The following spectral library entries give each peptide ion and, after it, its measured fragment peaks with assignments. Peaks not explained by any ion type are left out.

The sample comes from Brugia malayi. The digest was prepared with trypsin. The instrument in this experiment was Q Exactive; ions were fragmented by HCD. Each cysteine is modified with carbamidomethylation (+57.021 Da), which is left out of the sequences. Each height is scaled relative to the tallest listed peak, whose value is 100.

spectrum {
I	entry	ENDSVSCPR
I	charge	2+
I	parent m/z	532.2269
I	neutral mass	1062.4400
mass/charge | INTENSITY (%) | ion
---: | ---: | ---:
519.231 | 100 | y4
175.118 | 56 | y1
255.143 | 41 | y2-NH3
618.299 | 29 | y5
158.091 | 29 | y1-NH3
272.170 | 27 | y2
102.055 | 24 | a1
226.081 | 24 | b2-H2O
705.330 | 22 | y6
820.354 | 15 | y7
432.199 | 13 | y3
341.107 | 11 | b3-H2O
112.087 | 11 | R-NH3 immonium
428.138 | 10 | b4-H2O
}
Posterior probability: 0.99

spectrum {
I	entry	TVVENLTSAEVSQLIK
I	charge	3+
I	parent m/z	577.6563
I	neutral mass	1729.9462
mass/charge | INTENSITY (%) | ion
---: | ---: | ---:
173.128 | 100 | a2
201.123 | 54 | b2
588.369 | 30 | y5
216.097 | 30 | internal-SQ
147.112 | 29 | y1
101.071 | 25 | Q immonium
687.438 | 23 | y6
102.055 | 23 | E immonium
130.086 | 21 | y1-NH3
129.102 | 21 | y1-H2O
229.117 | 20 | internal-VE
816.480 | 20 | y7
183.112 | 18 | b2-H2O
343.160 | 18 | internal-VEN
329.180 | 17 | internal-NLT
974.551 | 14 | y9
260.196 | 14 | y2
201.086 | 12 | internal-AE
131.081 | 12 | internal-SA-CO
311.170 | 12 | internal-NLT-H2O
159.076 | 11 | internal-SA
244.092 | 10 | internal-EN
887.517 | 10 | y8
226.082 | 9 | internal-EN-H2O
288.118 | 9 | internal-SAE
373.281 | 9 | y3
228.133 | 8 | internal-NL
543.276 | 8 | b5
173.091 | 8 | internal-AE-CO
656.359 | 8 | b6
297.155 | 8 | internal-VSQ-H2O
315.166 | 7 | internal-VSQ
211.107 | 6 | internal-VE-H2O
200.139 | 6 | internal-NL-CO
198.087 | 6 | internal-SQ-H2O
197.128 | 6 | internal-LT-H2O
428.248 | 5 | internal-VSQL
215.138 | 5 | internal-LT
300.191 | 5 | b3
501.338 | 5 | y4
456.243 | 4 | internal-VENL
798.467 | 4 | y7-H2O
}
Posterior probability: 0.99

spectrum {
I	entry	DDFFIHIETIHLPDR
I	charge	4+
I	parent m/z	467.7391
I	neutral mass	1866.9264
mass/charge | INTENSITY (%) | ion
---: | ---: | ---:
120.081 | 100 | F immonium
110.071 | 85 | H immonium
175.118 | 26 | y1
387.197 | 22 | y3
223.155 | 20 | internal-IH-CO
251.149 | 20 | internal-IH
500.282 | 12 | y4
497.607 | 10 | y12(3+)
203.066 | 9 | a2
267.148 | 8 | internal-FF-CO
547.301 | 7 | y9(2+)
616.332 | 7 | y10(2+) iso1
615.830 | 7 | y10(2+)
410.890 | 6 | y10(3+)
637.337 | 6 | y5
370.171 | 6 | y3-NH3
398.218 | 5 | internal-FIH
231.060 | 5 | b2
448.919 | 5 | y11(3+) iso1
448.584 | 5 | y11(3+)
158.092 | 4 | y1-NH3
980.507 | 4 | y8
295.144 | 4 | internal-FF
463.229 | 4 | internal-HLPD
481.240 | 3 | internal-HIET
290.144 | 3 | y2
1093.594 | 3 | y9
213.086 | 2 | internal-PD
546.629 | 2 | y13(3+)
215.139 | 2 | internal-TI
}
Posterior probability: 0.99

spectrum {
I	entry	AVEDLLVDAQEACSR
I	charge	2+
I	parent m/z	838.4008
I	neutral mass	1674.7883
mass/charge | INTENSITY (%) | ion
---: | ---: | ---:
936.383 | 100 | y8
143.118 | 84 | a2
1035.452 | 82 | y9
821.355 | 62 | y7
171.113 | 51 | b2
1148.536 | 42 | y10
245.076 | 33 | internal-ED
493.218 | 32 | y4
641.349 | 31 | b6
415.182 | 30 | b4
528.265 | 29 | b5
229.118 | 25 | internal-VE
175.119 | 25 | y1
300.155 | 21 | b3
750.320 | 21 | y6
201.123 | 20 | internal-VE-CO
622.260 | 19 | y5
422.181 | 18 | y3
358.160 | 18 | internal-EDL
227.066 | 18 | internal-ED-H2O
344.145 | 18 | internal-VED
500.271 | 14 | a5
740.418 | 13 | b7
342.202 | 13 | internal-DLL
262.151 | 13 | y2
158.092 | 11 | y1-NH3
340.150 | 11 | internal-EDL-H2O
329.145 | 11 | internal-AQE
133.043 | 10 | C(cam) immonium
215.102 | 10 | internal-VD
101.071 | 9 | Q immonium
199.180 | 9 | internal-LL-CO
227.175 | 8 | internal-LL
405.156 | 8 | y3-NH3
187.071 | 8 | internal-DA
200.103 | 8 | internal-AQ
102.055 | 8 | E immonium
510.256 | 8 | b5-H2O
}
Posterior probability: 0.99